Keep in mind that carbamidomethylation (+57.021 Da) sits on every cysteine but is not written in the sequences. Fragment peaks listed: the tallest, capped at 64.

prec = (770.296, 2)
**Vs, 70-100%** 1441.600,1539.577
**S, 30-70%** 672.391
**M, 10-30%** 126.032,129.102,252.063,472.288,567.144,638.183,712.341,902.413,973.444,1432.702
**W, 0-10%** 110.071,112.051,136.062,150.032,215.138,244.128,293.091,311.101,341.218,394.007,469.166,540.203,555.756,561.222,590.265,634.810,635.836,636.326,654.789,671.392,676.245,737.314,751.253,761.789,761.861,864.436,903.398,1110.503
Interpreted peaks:
567.144	y4+
638.183	y5+
751.253	y6+
244.128	b2+
561.222	b5+
676.245	b6+
902.413	b8+
973.444	b9+
1110.503	b10+
555.756	b10++
469.166	y4-H3PO4+
540.203	y5-H3PO4+
590.265	b11-H3PO4++
654.789	b12-H3PO4++
761.789	precursor-NH3++
1539.577	precursor+
110.071	immonium H
Likeliest peptide: KDSDDDLIAHS(+79.97)ED - 0.99
Modifications: phosphorylation on S11
Molecular formula: C58H91N16O31P
Matched intensity: 39%
Cleavages seen: 7 of 12
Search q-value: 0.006
Peptide ends: one end was not made by the enzyme
Order not shown by the fragments: K1-D2, S3-D5, S11-D13

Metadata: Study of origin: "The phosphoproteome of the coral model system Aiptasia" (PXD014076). The origin of the sample is Exaiptasia diaphana. Urea lysis, FASP trypsin/Lys-C digestion, high pH reversed-phase fractionation, TiO2 phosphopeptide enrichment, nanoLC on C18 with Q Exactive HF (DDA) or Orbitrap Fusion Lumos (DIA). The sample: material: whole anemones; extract: TiO2 phosphopeptide enrichment after high pH fractionation. The sample was digested using trypsin. The software merged each recognised isotope cluster into one peak at charge 1.